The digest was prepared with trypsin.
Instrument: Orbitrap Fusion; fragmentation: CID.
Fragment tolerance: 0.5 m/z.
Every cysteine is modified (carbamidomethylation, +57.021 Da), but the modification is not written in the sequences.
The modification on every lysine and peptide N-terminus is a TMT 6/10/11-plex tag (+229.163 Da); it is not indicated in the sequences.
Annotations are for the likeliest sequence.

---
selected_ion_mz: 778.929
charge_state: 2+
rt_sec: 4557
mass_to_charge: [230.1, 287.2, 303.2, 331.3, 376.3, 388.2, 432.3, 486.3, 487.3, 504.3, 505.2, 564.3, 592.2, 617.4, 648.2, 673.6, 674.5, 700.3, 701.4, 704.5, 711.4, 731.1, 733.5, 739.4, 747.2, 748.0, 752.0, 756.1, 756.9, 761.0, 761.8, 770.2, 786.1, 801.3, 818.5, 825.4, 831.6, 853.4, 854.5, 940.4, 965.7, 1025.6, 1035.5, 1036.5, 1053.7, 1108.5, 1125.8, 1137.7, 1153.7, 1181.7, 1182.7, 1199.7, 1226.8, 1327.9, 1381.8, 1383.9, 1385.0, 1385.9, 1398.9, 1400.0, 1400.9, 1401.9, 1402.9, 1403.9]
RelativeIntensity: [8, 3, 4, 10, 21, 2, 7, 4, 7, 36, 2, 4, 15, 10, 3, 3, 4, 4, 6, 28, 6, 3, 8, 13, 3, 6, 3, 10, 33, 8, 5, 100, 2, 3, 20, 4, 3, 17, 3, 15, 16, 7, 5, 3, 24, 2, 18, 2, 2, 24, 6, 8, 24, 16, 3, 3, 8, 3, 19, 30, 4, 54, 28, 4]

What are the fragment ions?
{"a1": 303.2, "b1": 331.3, "y1": 376.3, "b2": 432.3, "y2-H2O": 486.3, "y2-NH3": 487.3, "y2": 504.3, "y2 iso1": 505.2, "a3": 564.3, "b3": 592.2, "y3": 617.4, "y4": 704.5, "a4": 711.4, "b4": 739.4, "precursor-H2O++": 770.2, "y5": 818.5, "a5": 825.4, "b5": 853.4, "b5 iso1": 854.5, "b6": 940.4, "y6": 965.7, "a7": 1025.6, "b7-H2O": 1035.5, "b7": 1053.7, "y7-NH3": 1108.5, "y7": 1125.8, "b8": 1181.7, "b8 iso1": 1182.7, "y8": 1226.8}

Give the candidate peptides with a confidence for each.
* TTCFNSIQK, very strong, 99%

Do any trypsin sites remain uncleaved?
Count: 0.

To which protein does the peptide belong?
Actin 2 (PAPYR_5869, A0ABQ8UGT6), residues 363 to 371.

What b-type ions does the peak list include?
b1, b2, b3, b4, b5, b6, b7 and b8.

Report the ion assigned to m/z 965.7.
m/z 965.7 represents y6, namely the last 6 residues (FNSIQK), charge 1+.